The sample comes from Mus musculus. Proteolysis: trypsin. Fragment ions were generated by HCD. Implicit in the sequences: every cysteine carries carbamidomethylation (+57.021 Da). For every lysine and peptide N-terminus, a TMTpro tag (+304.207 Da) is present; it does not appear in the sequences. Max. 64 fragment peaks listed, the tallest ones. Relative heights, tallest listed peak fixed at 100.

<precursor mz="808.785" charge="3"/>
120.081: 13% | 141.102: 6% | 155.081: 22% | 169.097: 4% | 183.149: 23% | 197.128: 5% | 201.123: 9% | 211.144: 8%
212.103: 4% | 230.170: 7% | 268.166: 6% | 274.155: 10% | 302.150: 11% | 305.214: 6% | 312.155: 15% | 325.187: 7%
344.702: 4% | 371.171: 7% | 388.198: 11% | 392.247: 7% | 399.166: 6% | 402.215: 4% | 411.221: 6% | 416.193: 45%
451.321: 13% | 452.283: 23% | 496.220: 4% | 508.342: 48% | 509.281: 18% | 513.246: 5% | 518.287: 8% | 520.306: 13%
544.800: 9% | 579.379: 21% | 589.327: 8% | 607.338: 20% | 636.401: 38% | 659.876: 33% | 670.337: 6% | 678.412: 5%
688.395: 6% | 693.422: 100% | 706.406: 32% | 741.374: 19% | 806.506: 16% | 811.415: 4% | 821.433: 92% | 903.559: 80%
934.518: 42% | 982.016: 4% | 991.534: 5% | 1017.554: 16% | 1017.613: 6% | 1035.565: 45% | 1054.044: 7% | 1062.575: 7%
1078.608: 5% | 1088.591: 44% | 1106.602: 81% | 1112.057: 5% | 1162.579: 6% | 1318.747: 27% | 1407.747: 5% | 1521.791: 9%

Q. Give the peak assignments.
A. 120.081 (F immonium), 141.102 (int. AP-CO), 155.081 (int. PG), 169.097 (int. AP), 183.149 (int. PL-CO), 211.144 (int. PL), 212.103 (int. NP), 268.166 (int. PLG), 302.150 (int. PGF), 305.214 (cleaved tag), 325.187 (int. NPL), 392.247 (b1), 416.193 (int. PGFN), 451.321 (y1), 452.283 (y7^2), 508.342 (y2), 513.246 (int. PGFNP), 520.306 (b2), 579.379 (y3), 589.327 (b3-H2O), 607.338 (b3), 636.401 (y4), 659.876 (y11^2), 678.412 (a4), 688.395 (b4-H2O), 693.422 (y5), 706.406 (b4), 806.506 (y6), 821.433 (b5), 903.559 (y7), 934.518 (b6), 1017.554 (b7-H2O), 1035.565 (b7), 1078.608 (a8), 1088.591 (b8-H2O), 1106.602 (b8), 1318.747 (y11), 1407.747 (b11), 1521.791 (b12)

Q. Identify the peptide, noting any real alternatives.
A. SQSVDITAPGFNPLGGAGK (99%)

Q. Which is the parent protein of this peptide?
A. Oxidation resistance protein 1 (Oxr1, Q4KMM3), residues 13 to 31.